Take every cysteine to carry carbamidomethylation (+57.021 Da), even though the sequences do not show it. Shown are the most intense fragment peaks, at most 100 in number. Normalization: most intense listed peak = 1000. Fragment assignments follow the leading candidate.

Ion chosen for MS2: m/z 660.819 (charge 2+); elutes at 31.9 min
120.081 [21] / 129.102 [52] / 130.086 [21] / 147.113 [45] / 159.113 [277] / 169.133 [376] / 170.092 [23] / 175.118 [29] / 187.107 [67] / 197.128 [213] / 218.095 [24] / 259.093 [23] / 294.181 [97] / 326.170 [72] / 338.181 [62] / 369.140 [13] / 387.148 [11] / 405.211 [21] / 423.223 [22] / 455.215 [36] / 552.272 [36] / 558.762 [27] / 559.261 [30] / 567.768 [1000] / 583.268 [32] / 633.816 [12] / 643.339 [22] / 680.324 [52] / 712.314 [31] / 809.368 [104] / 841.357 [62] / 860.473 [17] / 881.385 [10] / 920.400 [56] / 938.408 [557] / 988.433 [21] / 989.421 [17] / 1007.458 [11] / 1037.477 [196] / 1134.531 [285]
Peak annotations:
y1 +K 147.113
y2 +F 294.181
y3 +E 423.223
y5 +QE 680.324
y6 +E 809.368
y7 +E 938.408
y8 +V 1037.477
y9 +P 1134.531
y9(2+) 567.768
b2 +SV 187.107
y1-H2O 129.102
y1-NH3 130.086
y3-H2O 405.211
y7-H2O 920.400
y9-H2O(2+) 558.762
y9-NH3(2+) 559.261
b8-NH3 881.385
a2 159.113
int. VP-CO 169.133
int. VP 197.128
int. EE 259.093
int. PVE 326.170
int. EEQ-H2O 369.140
int. EEQ 387.148
int. PVEE 455.215
int. PVEEQ 583.268
int. PVEEQE 712.314
imm. F 120.081
Interpretation: SVPVEEQEEFK - very strong
Modified residues: none
Calculated monoisotopic mass: 1319.6245 Da
Matched intensity: 92%
Source protein: Kinetochore protein Nuf2 (NUF2, Q9BZD4)
Position in protein: 171-181
Residues whose order the peaks leave open: S1-V2, Q7-E8

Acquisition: Derived from Homo sapiens. These are HCD spectra.